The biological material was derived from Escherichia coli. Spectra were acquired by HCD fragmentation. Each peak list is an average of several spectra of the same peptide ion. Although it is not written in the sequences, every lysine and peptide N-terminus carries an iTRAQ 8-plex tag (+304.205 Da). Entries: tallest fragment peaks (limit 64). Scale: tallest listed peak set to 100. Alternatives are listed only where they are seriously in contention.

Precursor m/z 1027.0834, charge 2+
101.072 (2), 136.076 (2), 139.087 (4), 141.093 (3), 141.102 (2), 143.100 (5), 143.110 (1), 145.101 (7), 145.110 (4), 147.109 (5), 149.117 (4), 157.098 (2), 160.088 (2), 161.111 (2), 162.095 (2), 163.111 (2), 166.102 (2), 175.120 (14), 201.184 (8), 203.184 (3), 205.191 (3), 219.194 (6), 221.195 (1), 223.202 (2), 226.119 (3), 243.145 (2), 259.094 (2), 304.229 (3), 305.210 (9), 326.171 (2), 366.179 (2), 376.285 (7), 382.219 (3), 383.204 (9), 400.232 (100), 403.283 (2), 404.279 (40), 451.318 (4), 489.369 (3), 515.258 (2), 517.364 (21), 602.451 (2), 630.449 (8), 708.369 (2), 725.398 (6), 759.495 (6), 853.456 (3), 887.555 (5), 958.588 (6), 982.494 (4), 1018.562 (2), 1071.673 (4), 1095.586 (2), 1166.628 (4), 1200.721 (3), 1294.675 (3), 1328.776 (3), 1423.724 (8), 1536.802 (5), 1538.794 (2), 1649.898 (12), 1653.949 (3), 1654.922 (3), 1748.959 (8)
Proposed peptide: VLIEQAIEQPLDPQR
Estimated confidence: 99%
Chemical formula: C84[13C]7H153N24[15N]O28
Calculated monoisotopic mass: 2052.1522 Da
Bond coverage: 12 of 14
Source protein: Inner membrane protein YebE (yebE, P33218)
Position in protein: 142-156
Species: Escherichia coli
Order taken from the database: P10-L11, P13-Q14
Marked peaks:
400.23: y3
404.28: b1
517.36: b2
175.12: y1
1649.90: y14
305.21: intact tag
383.20: y3-NH3
630.45: b3
1423.72: y12
376.29: a1
725.40: y6
958.59: b6
759.50: b4
887.56: b5
1536.80: y13
1166.63: y10
982.49: y8
1071.67: b7
853.46: y7
1294.68: y11
226.12: int. QP
1200.72: b8
1328.78: b9
489.37: a2
382.22: y3-H2O
1653.95: b12
1095.59: y9
1018.56: precursor-NH3 2+
602.45: a3
708.37: y6-NH3
515.26: y4
326.17: int. PLD
101.07: immonium Q